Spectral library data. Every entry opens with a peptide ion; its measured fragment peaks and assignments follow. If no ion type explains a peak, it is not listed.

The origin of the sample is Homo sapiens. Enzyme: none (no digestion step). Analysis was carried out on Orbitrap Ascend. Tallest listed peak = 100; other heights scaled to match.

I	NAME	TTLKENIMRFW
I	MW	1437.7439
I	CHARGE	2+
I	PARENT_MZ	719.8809
        mz     height        ion
--------------------------------
   120.081         45     imm(F)
   159.092          6     imm(W)
   205.098          5         y1
   298.176          5     b3-H2O
   639.309          6         y4
   866.436         19         y6
   995.476         38         y7
  1123.576         19         y8
  1438.755        100     parent
Posterior probability: 99%

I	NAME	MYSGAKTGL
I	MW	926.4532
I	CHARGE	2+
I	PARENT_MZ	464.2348
        mz     height        ion
--------------------------------
   132.102          9         y1
   136.076         24     imm(Y)
   267.117        100         a2
   295.110         12         b2
   344.194         16 internal-SGAK
   546.326         22         y6
   633.356         92         y7
   796.422         35         y8
Posterior probability: 99%

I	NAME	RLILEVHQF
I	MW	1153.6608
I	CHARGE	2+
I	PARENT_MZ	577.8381
        mz     height        ion
--------------------------------
   110.071         10     imm(H)
   120.081          8     imm(F)
   166.087          3         y1
   276.134         11     y2-H2O
   277.119          7     y2-NH3
   294.146          4         y2
   431.204          4         y3
   568.832          4 parent-H2O^2+
   597.409          3         a5
   625.404         24         b5
   696.477          5         a6
   724.472         28         b6
   833.541          5         a7
   861.531         49         b7
   989.589         41         b8
  1154.668        100     parent
Posterior probability: 99%

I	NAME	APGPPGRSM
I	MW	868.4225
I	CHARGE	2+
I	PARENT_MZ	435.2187
        mz     height        ion
--------------------------------
   127.087         10 internal-PG-CO
   141.102         13         a2
   155.082          8 internal-PG
   169.097          7         b2
   208.109          3     b3-H2O
   226.119          4         b3
   237.090          1         y2
   252.134          1 internal-PGP
   450.214          4         y4
   530.240          1     y5-NH3
   547.266         70         y5
   627.294          1     y6-NH3
   644.319         97         y6
   684.321          1     y7-NH3
   701.340        100         y7
   798.392         73         y8
   869.430         18     parent
Posterior probability: 99%